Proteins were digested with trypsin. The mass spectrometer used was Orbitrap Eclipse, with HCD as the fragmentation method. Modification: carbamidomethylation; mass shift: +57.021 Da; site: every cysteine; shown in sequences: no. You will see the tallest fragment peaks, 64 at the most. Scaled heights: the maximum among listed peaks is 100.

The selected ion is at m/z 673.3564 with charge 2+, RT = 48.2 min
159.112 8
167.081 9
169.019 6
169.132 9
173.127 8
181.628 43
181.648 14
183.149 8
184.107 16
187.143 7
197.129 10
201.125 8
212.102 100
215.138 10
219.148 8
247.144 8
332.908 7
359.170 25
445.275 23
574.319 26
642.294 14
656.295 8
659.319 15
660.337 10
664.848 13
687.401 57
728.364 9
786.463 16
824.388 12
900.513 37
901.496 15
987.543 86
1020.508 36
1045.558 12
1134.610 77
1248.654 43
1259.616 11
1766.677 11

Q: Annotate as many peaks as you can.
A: 445.275 [y4], 574.319 [y5 +E], 687.401 [y6 +I], 786.463 [y7 +V], 900.513 [y8 +N], 987.543 [y9 +S], 1134.610 [y10 +F], 1248.654 [y11 +N], 212.102 [b2 +PN], 359.170 [b3 +F], 184.107 [a2], 664.848 [parent-NH3++]

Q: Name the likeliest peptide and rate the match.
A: PNFSNVIENAIK
Assignment confidence: 99%